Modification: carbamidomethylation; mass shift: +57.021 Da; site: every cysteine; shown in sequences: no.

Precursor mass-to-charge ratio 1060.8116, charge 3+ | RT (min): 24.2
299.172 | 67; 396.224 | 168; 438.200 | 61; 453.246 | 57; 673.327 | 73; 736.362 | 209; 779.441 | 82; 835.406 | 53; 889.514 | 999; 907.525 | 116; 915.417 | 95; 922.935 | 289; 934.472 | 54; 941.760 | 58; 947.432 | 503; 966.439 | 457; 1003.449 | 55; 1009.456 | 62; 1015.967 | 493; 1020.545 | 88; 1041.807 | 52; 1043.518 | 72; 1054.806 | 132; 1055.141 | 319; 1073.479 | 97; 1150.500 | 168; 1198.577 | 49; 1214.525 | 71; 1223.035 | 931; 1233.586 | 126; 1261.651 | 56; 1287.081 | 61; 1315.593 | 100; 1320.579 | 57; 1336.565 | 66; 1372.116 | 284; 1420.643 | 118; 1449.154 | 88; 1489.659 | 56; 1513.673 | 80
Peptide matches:
#1 GPEGPP(+15.99)GKP(+15.99)GEDGEP(+15.99)GRNGNP(+15.99)GEVGFAGSP(+15.99)GAR, about even, 40%
Precursor neutral mass: 3179.413 Da
Marked peaks: 1223.035 y(25)^2, 1015.967 y(21)^2, 966.439 y(30)^3, 1055.141 precursor-17^3, 922.935 y(19)^2, 1372.116 y(28)^2, 736.362 b(8), 396.224 internal PP(+15.99)GK, 1150.500 b(12), 1054.806 precursor-18^3, 1233.586 y(13), 1420.643 y(29)^2, 1315.593 y(27)^2, 1073.479 y(22)^2, 1449.154 y(30)^2, 1513.673 y(31)^2, 1214.525 y(25)-17^2, 299.172 internal P(+15.99)GK, 1336.565 b(14), 1009.456 y(31)^3, 1287.081 y(26)^2, 438.200 b(5), 934.472 y(10), 835.406 y(9), 1041.807 y(32)^3

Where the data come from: The sample comes from Homo sapiens. The peptides come from proteins digested with trypsin. For these measurements the instrument was Orbitrap Fusion Lumos and fragmentation was done by HCD.